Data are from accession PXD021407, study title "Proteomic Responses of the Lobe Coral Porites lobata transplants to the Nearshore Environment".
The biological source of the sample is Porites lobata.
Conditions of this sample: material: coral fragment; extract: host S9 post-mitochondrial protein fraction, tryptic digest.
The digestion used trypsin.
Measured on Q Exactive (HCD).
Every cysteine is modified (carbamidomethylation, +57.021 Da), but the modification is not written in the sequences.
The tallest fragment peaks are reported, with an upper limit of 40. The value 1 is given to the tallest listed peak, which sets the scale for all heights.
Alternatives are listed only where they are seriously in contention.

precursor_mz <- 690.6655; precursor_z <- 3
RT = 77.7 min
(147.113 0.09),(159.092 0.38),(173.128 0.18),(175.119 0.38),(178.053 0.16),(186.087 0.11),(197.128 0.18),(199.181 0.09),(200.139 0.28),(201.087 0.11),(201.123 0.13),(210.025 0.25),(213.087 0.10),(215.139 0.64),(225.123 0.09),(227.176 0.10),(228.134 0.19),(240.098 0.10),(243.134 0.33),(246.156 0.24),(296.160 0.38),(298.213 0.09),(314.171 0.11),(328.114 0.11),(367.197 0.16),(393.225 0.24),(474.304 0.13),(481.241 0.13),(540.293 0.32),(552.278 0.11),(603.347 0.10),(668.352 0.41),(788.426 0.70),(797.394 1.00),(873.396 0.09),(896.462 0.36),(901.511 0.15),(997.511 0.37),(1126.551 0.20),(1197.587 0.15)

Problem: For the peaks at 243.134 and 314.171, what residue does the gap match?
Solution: Taking the difference yields 71.037, in agreement with alanine (A), residue mass 71.037.

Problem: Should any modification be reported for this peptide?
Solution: None to report.

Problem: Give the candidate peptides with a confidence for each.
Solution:
1) EIAAGGASSEAETVEQFFAR (99%)

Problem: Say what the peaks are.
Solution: 175.119: y1; 246.156: y2; 393.225: y3; 540.293: y4; 668.352: y5; 797.394: y6; 896.462: y7; 997.511: y8; 1126.551: y9; 1197.587: y10; 243.134: b2; 314.171: b3; 873.396: b10; 225.123: b2-H2O; 296.160: b3-H2O; 367.197: b4-H2O; 481.241: b6-H2O; 552.278: b7-H2O; 215.139: a2; 173.128: int(TV-CO); 186.087: int(AGG); 201.087: int(EA); 201.123: int(TV)
Apparently also in the isolation window: NILEGEPDDWLGQESVLR (3+), giving 228.134: b2; 474.304: y4; 603.347: y5; 788.426: y7; 901.511: y8